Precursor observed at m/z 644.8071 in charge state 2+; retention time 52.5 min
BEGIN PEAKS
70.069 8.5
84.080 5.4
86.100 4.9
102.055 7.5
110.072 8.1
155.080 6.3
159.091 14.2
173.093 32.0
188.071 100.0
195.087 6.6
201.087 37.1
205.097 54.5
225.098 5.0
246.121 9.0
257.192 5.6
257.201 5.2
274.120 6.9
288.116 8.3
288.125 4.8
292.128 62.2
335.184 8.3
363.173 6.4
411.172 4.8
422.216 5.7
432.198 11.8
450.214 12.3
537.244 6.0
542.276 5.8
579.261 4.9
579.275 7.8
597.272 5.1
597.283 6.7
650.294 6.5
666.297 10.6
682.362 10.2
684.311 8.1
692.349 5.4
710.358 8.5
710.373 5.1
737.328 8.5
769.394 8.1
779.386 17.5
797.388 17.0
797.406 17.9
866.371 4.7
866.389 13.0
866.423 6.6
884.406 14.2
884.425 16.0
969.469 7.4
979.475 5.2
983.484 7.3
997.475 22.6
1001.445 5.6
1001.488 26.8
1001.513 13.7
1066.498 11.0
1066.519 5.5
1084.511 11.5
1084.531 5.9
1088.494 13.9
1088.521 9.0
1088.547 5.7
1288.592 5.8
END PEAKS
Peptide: AESPAGHSFLSW [firm, 99%]
Mods: none; Precursor mass error: +8.7 ppm; Explained intensity: 48%; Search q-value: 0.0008; Organism: Homo sapiens; Observed mass: 1287.600 Da; Order not fixed by the main ion series: A1-E2, P4-H7
Peak assignments: 292.128 y2; 205.097 y1; 201.087 b2; 173.093 a2; 1001.488 y9; 997.475 b10; 884.406 b9; 159.091 immonium W; 450.214 int(PAGHS); 1084.511 b11; 1066.498 b11-H2O; 1088.521 y10; 737.328 b8; 288.116 b3; 110.072 immonium H; 102.055 immonium E; 983.484 y9-H2O; 274.120 y2-H2O; 597.283 int(PAGHSF); 195.087 int(GH); 650.294 b7; 979.475 b10-H2O; 225.098 int(HS); 866.371 b9-H2O

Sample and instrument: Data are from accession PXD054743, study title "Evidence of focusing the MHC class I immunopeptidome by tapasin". Species: Homo sapiens. Sample details: strain: LCL 721.220; material: B-lymphoblast cell line; genotype: HLA-B*44:02 with tapasin; extract: MHC class I immunoaffinity purified peptides, acid eluted; fraction: 7. Sample preparation did not include digestion with a protease. MS/MS acquired on TripleTOF 5600.